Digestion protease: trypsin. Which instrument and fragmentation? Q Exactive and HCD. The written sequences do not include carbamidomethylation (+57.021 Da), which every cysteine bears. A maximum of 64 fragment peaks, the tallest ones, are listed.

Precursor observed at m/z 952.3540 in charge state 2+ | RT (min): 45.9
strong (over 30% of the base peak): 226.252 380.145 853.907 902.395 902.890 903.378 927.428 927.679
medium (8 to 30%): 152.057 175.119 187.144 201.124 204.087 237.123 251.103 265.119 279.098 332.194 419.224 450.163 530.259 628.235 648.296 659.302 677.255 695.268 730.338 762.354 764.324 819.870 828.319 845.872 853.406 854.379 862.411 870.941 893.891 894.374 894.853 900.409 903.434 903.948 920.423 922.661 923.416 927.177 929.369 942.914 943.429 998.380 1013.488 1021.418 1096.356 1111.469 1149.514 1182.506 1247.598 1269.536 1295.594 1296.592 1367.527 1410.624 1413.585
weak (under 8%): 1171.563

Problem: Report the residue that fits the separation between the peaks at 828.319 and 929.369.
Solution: The gap comes to 101.050. The residue that fits is threonine (T), residue mass 101.048.

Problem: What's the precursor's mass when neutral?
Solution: A neutral mass of 1902.693 Da follows from (m/z − 1.00728) × 2.

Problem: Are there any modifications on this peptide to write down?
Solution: Yes. Reportable: phosphorylation on S9 and phosphorylation on S13.

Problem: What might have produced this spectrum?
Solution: DYNGSSALS[Phospho]TAES[Phospho]ENAK (95%)

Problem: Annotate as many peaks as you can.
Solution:
201.124  y2-NH3
251.103  a2
279.098  b2
332.194  y3
450.163  b4
530.259  y5-H3PO4
628.235  y5
659.302  y6-H3PO4
677.255  b7-H2O
695.268  b7
730.338  y7-H3PO4
764.324  y15-H3PO4^2
828.319  y7
894.853  y16^2
903.378  precursor-H3PO4^2
929.369  y8
998.380  y9-H3PO4
1096.356  y9
1111.469  y10-H3PO4
1182.506  y11-H3PO4
1269.536  y12-H3PO4
1367.527  y12
1413.585  y14-H3PO4

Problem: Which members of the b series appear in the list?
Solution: b2, b4 and b7.

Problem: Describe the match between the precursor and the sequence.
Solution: A theoretical m/z of 952.3534 puts the error at +0.7 ppm.

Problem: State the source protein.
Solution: Protein NPGR2 (NPGR2, Q66GN3), residues 51 to 67 (shared; other genes: 2).